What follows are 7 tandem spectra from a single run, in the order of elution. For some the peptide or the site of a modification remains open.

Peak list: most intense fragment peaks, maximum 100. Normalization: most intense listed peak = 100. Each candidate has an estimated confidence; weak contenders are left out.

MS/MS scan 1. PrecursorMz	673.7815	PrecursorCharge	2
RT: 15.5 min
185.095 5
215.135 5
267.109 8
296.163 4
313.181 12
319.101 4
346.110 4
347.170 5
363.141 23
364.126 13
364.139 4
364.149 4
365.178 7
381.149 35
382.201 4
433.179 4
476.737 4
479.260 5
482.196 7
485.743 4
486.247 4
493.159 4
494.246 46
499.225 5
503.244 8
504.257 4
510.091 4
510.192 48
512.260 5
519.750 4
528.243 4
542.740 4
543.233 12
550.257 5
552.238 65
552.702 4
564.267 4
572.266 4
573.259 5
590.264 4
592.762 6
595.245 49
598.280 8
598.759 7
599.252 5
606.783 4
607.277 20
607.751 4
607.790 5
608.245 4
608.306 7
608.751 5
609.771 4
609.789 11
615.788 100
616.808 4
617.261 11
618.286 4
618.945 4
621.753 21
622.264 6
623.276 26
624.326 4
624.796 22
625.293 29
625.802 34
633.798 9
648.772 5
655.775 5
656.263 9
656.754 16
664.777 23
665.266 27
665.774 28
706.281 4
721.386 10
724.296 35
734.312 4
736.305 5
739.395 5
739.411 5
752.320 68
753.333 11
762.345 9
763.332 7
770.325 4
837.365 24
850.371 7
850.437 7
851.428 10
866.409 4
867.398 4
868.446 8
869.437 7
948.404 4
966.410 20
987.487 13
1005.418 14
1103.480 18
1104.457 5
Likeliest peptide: NEHELEPSS[+79.9663]PK (confidence 0.80); or NEHELEPS[+79.9663]SPK (confidence 0.20)
These differ only in where the modification sits.
Annotated peaks under the best match: 267.11: int(EH) | 313.18: y3-H3PO4 | 363.14: b3-H2O | 364.13: b3-NH3 | 381.15: b3 | 482.20: a4 | 493.16: b4-NH3 | 503.24: y9-H3PO4²⁺ | 510.19: b4 | 543.23: y9-H2O²⁺ | 552.24: y9²⁺ | 595.25: y5 | 607.75: y10-H2O²⁺ | 608.25: y10-NH3²⁺ | 608.75: y10-NH3²⁺ iso1 | 623.28: b5 | 624.80: precursor-H3PO4²⁺ | 625.29: precursor-H3PO4²⁺ iso1 | 664.78: precursor-H2O²⁺ | 665.27: precursor-NH3²⁺ | 665.77: precursor-NH3²⁺ iso1 | 706.28: y6-H2O | 724.30: y6 | 734.31: b6-H2O | 739.40: y7-H3PO4 | 752.32: b6 | 837.37: y7 | 868.45: y8-H3PO4 | 948.40: y8-H2O | 966.41: y8 | 1005.42: b9-H3PO4 | 1103.48: y9

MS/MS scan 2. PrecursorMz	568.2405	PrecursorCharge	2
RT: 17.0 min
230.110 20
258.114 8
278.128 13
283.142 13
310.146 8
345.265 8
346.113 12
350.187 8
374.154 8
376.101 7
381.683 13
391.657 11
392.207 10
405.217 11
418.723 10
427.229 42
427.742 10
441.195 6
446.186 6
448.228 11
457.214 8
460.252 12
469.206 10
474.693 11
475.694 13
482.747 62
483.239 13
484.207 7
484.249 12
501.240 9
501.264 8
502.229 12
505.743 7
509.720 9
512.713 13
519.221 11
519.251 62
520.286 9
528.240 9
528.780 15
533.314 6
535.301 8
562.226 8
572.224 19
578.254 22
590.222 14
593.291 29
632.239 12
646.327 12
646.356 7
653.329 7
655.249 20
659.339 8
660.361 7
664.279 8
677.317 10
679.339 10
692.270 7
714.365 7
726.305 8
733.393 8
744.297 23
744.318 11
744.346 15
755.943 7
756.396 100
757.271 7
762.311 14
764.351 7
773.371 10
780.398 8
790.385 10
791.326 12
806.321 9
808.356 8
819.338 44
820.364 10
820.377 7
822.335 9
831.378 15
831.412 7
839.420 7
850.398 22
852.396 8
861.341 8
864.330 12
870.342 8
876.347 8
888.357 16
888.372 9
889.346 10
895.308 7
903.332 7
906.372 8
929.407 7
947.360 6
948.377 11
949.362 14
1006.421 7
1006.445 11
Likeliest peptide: AHS[+79.9663]LTTAGSPN (confidence 0.95)
Precursor error: -3.7 ppm; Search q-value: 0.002
Annotated peaks: 230.11: y2 | 278.13: b3-H3PO4 | 376.10: b3 | 519.25: precursor-H3PO4²⁺ | 528.24: y6-H2O | 572.22: b5-H2O | 590.22: b5 | 593.29: b6-H3PO4 | 744.32: b7-H2O | 762.31: b7 | 819.34: b8 | 888.36: b9-H2O | 906.37: b9

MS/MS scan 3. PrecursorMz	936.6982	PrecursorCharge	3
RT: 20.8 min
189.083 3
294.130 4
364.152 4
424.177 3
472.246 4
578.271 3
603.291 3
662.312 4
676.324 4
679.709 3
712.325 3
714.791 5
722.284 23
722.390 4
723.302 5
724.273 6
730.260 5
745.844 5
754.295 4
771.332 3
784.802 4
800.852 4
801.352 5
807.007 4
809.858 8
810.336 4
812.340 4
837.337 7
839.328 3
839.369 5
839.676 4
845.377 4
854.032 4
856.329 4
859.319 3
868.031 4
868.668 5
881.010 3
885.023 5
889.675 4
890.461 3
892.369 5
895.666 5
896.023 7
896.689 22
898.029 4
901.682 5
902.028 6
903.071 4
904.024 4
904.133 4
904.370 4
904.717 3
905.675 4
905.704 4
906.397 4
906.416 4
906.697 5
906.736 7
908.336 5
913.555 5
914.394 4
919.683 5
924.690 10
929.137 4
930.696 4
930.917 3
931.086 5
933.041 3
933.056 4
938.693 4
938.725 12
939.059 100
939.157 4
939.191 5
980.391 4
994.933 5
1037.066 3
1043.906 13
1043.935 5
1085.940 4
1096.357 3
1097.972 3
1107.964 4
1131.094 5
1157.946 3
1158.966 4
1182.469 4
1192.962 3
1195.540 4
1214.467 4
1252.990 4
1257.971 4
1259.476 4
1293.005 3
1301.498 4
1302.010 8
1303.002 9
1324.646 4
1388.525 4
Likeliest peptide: PGTQGHLGPEKEEEES[+79.9663]DGEPEDSSTS (confidence 0.85)
Precursor error: -7.2 ppm; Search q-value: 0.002
Annotated peaks: 189.08: y2-H2O | 294.13: y3 | 424.18: b5-NH3 | 578.27: b6 | 722.28: y7 | 800.85: b15-H2O²⁺ | 801.35: b15-NH3²⁺ | 809.86: b15²⁺ | 904.02: precursor-H3PO4³⁺ | 908.34: y9 | 930.70: precursor-H2O³⁺ | 994.93: b19-H3PO4²⁺ | 1043.91: b19²⁺ | 1107.96: b21-H3PO4²⁺ | 1214.47: b22²⁺ | 1257.97: b23²⁺ | 1293.01: b24-NH3²⁺ | 1301.50: b24²⁺ | 1302.01: b24²⁺ iso1

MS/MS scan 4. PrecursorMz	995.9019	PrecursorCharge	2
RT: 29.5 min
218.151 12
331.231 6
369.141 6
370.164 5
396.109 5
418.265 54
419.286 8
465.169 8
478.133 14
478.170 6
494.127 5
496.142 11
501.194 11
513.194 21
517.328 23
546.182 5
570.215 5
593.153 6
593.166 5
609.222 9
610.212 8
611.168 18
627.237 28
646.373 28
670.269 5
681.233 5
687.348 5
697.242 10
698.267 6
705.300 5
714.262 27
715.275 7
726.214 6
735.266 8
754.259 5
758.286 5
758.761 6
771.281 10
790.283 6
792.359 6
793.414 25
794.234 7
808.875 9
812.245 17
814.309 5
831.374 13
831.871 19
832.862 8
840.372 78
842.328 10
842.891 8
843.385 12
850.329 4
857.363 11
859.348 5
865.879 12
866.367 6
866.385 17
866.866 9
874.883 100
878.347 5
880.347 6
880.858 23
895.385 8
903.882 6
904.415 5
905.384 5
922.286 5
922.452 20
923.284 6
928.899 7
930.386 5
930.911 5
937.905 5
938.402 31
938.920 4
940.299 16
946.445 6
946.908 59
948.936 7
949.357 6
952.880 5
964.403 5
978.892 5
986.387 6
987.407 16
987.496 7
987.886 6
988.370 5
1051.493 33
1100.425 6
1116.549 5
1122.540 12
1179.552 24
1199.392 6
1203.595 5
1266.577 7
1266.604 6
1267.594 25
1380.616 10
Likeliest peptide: SGS[+79.9663]PSDNSGAEEM[+15.9949]EVSLAK (confidence 0.70); or SGSPS[+79.9663]DNSGAEEM[+15.9949]EVSLAK (confidence 0.15); or S[+79.9663]GSPSDNSGAEEM[+15.9949]EVSLAK (confidence 0.10)
These differ only in where the modification sits.
Annotated peaks under the best match: 218.15: y2 | 331.23: y3 | 418.27: y4 | 478.13: b5-H2O | 496.14: b5 | 501.19: int(PSDNS) | 513.19: b6-H3PO4 | 517.33: y5 | 593.17: b6-H2O | 611.17: b6 | 627.24: b7-H3PO4 | 646.37: y6 | 714.26: b8-H3PO4 | 771.28: b9-H3PO4 | 793.41: y7 | 794.23: b8-H2O | 812.25: b8 | 831.37: y16-H2O²⁺ | 831.87: y16-NH3²⁺ | 840.37: y16²⁺ | 842.33: b10-H3PO4 | 874.88: y17-H3PO4²⁺ | 922.29: b10-H2O | 922.45: y8 | 923.28: b10-NH3 | 940.30: b10 | 946.91: precursor-H3PO4²⁺ | 987.50: y9-CH4SO | 1051.49: y9 | 1100.43: b12-H3PO4 | 1122.54: y10 | 1179.55: y11 | 1266.58: y12 | 1380.62: y13

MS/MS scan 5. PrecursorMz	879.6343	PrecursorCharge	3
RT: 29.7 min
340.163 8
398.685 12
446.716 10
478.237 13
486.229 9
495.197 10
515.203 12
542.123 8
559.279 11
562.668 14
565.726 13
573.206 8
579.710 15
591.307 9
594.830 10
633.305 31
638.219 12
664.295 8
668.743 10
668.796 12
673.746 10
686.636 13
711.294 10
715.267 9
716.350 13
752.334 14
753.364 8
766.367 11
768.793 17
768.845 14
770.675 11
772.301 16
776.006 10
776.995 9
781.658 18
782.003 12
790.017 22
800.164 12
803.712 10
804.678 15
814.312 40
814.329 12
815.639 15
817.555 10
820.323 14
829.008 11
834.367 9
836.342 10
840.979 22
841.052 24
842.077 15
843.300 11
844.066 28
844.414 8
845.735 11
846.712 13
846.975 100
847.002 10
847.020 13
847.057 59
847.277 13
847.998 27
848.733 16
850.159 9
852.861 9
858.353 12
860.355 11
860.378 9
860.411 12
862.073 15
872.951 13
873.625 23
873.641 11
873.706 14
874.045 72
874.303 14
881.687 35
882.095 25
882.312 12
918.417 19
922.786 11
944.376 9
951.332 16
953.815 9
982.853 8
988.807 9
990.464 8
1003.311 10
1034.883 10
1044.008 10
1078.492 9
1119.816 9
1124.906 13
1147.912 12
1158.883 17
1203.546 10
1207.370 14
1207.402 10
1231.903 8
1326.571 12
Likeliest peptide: KPHDC[+57.0215]ES[+79.9663]S[+79.9663]TVS[+79.9663]EEDYFSSHR (confidence 0.40); or KPHDC[+57.0215]ESS[+79.9663]T[+79.9663]VS[+79.9663]EEDYFSSHR (confidence 0.10); or KPHDC[+57.0215]ES[+79.9663]ST[+79.9663]VS[+79.9663]EEDYFSSHR (confidence 0.05)
These differ only in where the modification sits.
Annotated peaks under the best match: 398.69: y6²⁺ | 478.24: b4 | 486.23: y4 | 633.31: y5 | 668.74: y10²⁺ | 768.79: y12²⁺ | 836.34: b7-H3PO4 | 843.30: y13-H2O²⁺ | 846.98: precursor-H3PO4³⁺ | 873.64: precursor-H2O³⁺ | 951.33: y15-H3PO4²⁺ | 953.82: b15-H3PO4²⁺ | 1003.31: b8-H3PO4 | 1231.90: b19²⁺

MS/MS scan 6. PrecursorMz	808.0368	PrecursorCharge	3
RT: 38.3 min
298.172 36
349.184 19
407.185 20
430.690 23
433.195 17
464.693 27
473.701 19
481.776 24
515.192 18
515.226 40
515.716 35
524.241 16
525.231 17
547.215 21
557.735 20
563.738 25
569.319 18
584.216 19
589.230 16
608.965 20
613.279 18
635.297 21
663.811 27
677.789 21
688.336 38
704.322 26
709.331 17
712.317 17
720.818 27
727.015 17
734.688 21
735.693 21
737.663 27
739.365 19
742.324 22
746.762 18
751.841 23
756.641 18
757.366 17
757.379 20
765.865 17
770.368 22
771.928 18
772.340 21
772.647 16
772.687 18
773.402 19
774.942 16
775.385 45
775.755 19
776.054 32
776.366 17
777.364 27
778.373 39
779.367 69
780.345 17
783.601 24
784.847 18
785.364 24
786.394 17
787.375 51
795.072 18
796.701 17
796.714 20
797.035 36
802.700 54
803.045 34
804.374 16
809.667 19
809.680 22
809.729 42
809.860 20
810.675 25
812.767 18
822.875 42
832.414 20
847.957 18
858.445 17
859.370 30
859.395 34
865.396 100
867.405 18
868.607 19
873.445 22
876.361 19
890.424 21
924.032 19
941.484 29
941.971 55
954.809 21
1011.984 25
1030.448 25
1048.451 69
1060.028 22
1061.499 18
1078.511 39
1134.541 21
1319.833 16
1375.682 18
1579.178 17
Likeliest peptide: HS[+79.9663]PLSSGISTPVTNVSPM[+15.9949]HLQH (confidence 0.35)
Annotated peaks: 298.17: int(PLS) | 433.20: y7²⁺ | 464.69: b9-H2O²⁺ | 473.70: b9²⁺ | 515.19: b4 | 515.23: b10-H2O²⁺ | 584.22: b5-H2O | 613.28: b12-H2O²⁺ | 663.81: b13-H2O²⁺ | 688.34: y12²⁺ | 720.82: b14-H2O²⁺ | 770.37: b15-H2O²⁺ | 775.39: precursor-H3PO4³⁺ | 778.37: y6 | 779.37: b15²⁺ | 822.88: b16²⁺ | 858.45: y16-H2O²⁺ | 859.37: b8 | 865.40: y7 | 1061.50: y9-NH3 | 1078.51: y9 | 1134.54: y21-NH3²⁺ | 1375.68: y12

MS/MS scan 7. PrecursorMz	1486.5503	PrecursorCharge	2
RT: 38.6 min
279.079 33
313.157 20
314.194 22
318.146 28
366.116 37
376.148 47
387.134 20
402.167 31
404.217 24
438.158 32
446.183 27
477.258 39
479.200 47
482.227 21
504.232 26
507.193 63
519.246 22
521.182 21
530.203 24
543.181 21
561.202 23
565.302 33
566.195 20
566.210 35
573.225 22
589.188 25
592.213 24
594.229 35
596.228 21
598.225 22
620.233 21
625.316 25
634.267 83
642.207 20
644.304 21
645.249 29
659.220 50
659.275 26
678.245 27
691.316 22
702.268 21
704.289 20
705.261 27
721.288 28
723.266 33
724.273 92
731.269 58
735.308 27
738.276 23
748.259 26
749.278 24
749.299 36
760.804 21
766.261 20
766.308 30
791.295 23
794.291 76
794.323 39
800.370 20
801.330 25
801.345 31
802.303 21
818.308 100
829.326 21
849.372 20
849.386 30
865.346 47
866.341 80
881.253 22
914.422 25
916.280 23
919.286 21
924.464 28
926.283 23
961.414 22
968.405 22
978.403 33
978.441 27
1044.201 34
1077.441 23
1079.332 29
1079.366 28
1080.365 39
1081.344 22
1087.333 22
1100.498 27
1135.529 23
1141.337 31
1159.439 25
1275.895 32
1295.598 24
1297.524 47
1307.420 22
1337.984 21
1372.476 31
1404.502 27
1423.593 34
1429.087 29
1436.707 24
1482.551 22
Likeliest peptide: VEM[+15.9949]MSEAALNGNGDDLNNYDS[+79.9663]DDQEK at M+2 (confidence 0.50); or VEM[+15.9949]MSEAALN[+0.9840]GNGDDLNNY[+79.9663]DSDDQEK at M+1 (confidence 0.20); or VEM[+15.9949]MSEAALNGN[+0.9840]GDDLNNY[+79.9663]DSDDQEK at M+1 (confidence 0.15)
Annotated peaks under the best match: 366.12: int(M[+15.9949]MS) | 376.15: b3 | 404.22: y3 | 479.20: a4 | 507.19: b4 | 519.25: y4 | 594.23: b5 | 634.27: y5 | 659.28: b6-CH4SO | 705.26: b6-H2O | 723.27: b6 | 724.27: b6 iso1 | 766.31: a7 | 794.29: b7 | 801.35: b8-CH4SO | 818.31: y7-H3PO4 | 865.35: b8 | 914.42: b9-CH4SO | 916.28: y7 | 978.44: b9 | 1079.37: y8 | 1080.37: y8 iso1 | 1307.42: y10

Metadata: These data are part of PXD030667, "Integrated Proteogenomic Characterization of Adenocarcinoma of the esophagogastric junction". This one is from Homo sapiens. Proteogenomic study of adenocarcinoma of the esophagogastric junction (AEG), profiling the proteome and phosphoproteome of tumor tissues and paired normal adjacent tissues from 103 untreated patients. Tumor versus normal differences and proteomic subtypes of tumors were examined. Tissue ground in liquid nitrogen, Triton X-100 lysis, TCA precipitation, trypsin digestion; IMAC phosphopeptide enrichment for phosphoproteome; nanoElute nanoLC on 25 cm C18 column, timsTOF Pro in PASEF mode. Protease: trypsin.